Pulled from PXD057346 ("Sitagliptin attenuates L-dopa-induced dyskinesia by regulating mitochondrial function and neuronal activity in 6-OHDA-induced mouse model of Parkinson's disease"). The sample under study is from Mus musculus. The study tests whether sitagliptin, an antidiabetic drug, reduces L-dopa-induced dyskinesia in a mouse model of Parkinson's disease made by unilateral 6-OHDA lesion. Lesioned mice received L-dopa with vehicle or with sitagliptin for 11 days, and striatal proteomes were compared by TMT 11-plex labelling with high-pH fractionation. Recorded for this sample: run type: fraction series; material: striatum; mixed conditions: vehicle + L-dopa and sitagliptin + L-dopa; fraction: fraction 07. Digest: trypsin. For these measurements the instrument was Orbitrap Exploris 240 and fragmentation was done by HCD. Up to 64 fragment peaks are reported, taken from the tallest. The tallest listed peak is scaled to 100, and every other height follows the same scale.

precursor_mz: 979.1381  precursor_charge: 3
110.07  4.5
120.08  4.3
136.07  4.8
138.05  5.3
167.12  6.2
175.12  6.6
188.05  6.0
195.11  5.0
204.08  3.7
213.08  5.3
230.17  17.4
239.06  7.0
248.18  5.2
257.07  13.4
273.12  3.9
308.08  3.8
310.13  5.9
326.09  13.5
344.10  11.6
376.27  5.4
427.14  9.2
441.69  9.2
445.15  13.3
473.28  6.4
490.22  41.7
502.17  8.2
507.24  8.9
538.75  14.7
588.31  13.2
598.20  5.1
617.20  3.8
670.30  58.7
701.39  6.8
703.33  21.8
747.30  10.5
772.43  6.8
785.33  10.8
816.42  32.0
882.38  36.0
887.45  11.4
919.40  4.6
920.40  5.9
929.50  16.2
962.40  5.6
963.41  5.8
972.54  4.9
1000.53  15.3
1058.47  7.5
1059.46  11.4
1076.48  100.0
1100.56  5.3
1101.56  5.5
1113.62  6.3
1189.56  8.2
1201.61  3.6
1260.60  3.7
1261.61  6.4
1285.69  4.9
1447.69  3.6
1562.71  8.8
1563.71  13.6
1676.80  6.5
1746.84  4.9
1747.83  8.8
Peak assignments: 175.12 -> y1 +R | 507.24 -> y5 | 670.30 -> y6 +Y | 785.33 -> y7 +D | 882.38 -> y8 +P | 441.69 -> y8^2 | 490.22 -> y9^2 +P | 1076.48 -> y10 +P | 538.75 -> y10^2 | 1189.56 -> y11 +L | 1260.60 -> y12 +A | 1447.69 -> b11 | 1562.71 -> b12 +D | 1746.84 -> b14 +LA | 962.40 -> y9-NH3 | 1058.47 -> y10-H2O | 1059.46 -> y10-NH3 | 167.12 -> int. PP-CO | 195.11 -> int. PP | 213.08 -> int. PD | 273.12 -> int. TGN | 310.13 -> int. PPD | 136.07 -> imm(Y) | 230.17 -> cleaved tag | 963.41 -> y9-NH3+i | 1563.71 -> b12+i | 1747.83 -> b14+i
Matches: {"[TMT6plex]-SSSTGNLLDK[Succinyl]DDLALPPPDYGTSSR": "40%"}